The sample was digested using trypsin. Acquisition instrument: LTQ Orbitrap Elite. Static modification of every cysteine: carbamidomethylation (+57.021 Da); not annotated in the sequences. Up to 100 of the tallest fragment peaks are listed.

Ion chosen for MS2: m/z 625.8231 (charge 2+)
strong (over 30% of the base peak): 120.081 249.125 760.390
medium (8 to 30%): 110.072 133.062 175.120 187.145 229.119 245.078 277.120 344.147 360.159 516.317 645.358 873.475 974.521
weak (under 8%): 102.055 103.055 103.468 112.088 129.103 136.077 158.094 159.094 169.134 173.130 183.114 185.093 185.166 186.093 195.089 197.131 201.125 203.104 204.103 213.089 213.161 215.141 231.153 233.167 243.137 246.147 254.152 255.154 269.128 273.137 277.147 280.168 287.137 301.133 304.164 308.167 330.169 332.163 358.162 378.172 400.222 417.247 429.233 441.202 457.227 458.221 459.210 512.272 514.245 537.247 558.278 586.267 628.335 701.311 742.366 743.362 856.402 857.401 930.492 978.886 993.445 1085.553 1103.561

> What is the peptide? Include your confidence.
- FETIDEVIER: confident

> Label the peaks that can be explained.
* 120.081 = imm. F
* 249.125 = a2
* 760.390 = y6
* 175.120 = y1
* 277.120 = b2
* 645.358 = y5
* 974.521 = y8
* 187.145 = int. TI-CO
* 245.078 = int. DE
* 873.475 = y7
* 516.317 = y4
* 344.147 = int. DEV
* 360.159 = b3-H2O
* 229.119 = int. ID
* 417.247 = y3
* 330.169 = int. TID
* 459.210 = int. ETID
* 287.137 = y2-NH3
* 215.141 = int. TI
* 400.222 = y3-NH3
* 102.055 = imm. E
* 1103.561 = y9
* 378.172 = b3
* 304.164 = y2
* 358.162 = int. IDE
* 743.362 = y6-NH3
* 243.137 = int. IE
* 1085.553 = y9-H2O
* 742.366 = y6-H2O
* 628.335 = y5-NH3
* 201.125 = int. ID-CO
* 158.094 = y1-NH3
* 185.166 = int. VI-CO
* 112.088 = imm. R-NH3
* 213.161 = int. VI
* 197.131 = int. TI-H2O